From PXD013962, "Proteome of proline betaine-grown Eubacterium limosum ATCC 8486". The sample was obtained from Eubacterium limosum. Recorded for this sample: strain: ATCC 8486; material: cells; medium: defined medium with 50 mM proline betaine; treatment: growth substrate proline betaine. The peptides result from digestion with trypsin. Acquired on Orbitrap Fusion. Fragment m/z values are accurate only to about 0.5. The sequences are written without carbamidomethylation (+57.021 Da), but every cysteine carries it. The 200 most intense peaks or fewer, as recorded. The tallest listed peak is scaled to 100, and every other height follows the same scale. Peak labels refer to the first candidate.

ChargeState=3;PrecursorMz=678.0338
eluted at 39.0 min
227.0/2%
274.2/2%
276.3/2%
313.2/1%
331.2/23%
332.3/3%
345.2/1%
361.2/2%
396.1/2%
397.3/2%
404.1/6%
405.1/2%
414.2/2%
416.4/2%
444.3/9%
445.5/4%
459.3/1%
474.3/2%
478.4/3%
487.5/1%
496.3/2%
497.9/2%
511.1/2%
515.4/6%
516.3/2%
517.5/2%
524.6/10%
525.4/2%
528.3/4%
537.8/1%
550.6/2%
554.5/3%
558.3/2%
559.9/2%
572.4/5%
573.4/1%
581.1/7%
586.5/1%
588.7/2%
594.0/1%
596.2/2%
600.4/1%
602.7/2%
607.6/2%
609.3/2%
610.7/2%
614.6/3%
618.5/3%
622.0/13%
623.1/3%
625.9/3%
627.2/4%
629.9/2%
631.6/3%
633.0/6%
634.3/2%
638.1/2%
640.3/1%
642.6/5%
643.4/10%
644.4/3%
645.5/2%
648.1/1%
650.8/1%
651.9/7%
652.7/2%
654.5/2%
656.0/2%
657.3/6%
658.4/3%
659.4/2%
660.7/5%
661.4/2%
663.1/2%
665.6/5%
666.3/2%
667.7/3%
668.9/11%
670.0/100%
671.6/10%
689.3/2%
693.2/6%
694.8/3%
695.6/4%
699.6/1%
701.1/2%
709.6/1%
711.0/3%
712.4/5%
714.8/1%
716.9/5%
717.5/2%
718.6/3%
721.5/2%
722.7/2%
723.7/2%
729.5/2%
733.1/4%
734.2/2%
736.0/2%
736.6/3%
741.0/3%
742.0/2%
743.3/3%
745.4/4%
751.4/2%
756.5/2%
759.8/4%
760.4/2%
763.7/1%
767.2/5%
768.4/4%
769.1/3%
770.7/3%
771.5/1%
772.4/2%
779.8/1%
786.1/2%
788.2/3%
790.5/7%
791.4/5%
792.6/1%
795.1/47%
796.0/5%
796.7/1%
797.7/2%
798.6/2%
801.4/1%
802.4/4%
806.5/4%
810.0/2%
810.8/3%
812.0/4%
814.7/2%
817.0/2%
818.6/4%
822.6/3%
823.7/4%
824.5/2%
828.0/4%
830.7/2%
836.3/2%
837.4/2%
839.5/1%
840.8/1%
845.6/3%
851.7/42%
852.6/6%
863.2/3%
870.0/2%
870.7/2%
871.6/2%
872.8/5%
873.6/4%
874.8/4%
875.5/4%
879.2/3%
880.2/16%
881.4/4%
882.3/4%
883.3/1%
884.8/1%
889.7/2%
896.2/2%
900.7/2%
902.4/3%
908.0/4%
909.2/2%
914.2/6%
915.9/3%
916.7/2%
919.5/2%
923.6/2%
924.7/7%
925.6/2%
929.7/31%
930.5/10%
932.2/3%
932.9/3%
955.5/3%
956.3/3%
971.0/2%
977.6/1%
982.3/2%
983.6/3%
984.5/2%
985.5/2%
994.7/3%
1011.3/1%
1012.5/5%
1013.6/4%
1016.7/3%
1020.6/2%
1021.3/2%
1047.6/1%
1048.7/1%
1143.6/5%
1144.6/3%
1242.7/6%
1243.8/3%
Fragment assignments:
* 331.2 = y3+
* 444.3 = y4+
* 515.4 = y5+
* 643.4 = y6+
* 790.5 = y7+
* 1012.5 = b10+
* 1143.6 = b11+
* 1242.7 = b12+
* 622.0 = b12++
* 795.1 = b15++
* 851.7 = b16++
* 880.2 = b17++
* 929.7 = b18++
* 516.3 = y5+ 13C
* 644.4 = y6+ 13C
* 1013.6 = b10+ 13C
* 1144.6 = b11+ 13C
* 1243.8 = b12+ 13C
Ranking:
#1 LAVIGDQDSIMVFQALGVR (near certain, 99%)
Theoretical neutral mass: 2031.0823 Da; Error: -1.3 ppm; Intensity explained: 28%; Backbone bonds with an ion: 9 of 18; Order taken from the database: L1-I10